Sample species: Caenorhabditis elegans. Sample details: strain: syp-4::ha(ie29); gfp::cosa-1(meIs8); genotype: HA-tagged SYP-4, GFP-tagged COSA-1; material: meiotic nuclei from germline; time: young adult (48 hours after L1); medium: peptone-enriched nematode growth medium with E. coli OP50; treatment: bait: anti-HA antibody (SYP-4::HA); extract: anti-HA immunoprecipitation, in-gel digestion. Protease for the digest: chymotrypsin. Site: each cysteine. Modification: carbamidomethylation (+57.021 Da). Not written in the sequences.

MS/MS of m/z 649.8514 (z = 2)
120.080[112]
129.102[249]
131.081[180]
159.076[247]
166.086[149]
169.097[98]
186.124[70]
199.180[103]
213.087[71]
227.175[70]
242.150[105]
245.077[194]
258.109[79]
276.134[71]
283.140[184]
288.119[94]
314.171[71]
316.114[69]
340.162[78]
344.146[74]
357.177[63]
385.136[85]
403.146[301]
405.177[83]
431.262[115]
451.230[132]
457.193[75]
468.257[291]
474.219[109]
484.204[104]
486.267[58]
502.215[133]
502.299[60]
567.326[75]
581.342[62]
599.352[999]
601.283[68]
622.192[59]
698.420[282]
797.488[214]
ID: SAEDVVVPANGKL
Reliability: 0.99
Alternatives: -
Modified residues: none
Formula: C56H95N15O20
Calculated mass: 1297.6878 Da
Precursor error: +0.4 ppm
Intensity explained: 72%
Bond coverage: 8 of 12
Ions assigned: 131.081 is a2 | 159.076 is b2 | 169.097 is internal PA | 186.124 is internal GK | 245.077 is internal ED | 283.140 is internal PAN | 288.119 is b3 | 314.171 is internal DVV | 316.114 is internal AED | 340.162 is internal PANG | 344.146 is internal EDV | 385.136 is b4-H2O | 403.146 is b4 | 431.262 is y4 | 468.257 is internal PANGK | 474.219 is a5 | 484.204 is b5-H2O | 502.215 is b5 | 502.299 is y5 | 599.352 is y6 | 601.283 is b6 | 698.420 is y7 | 797.488 is y8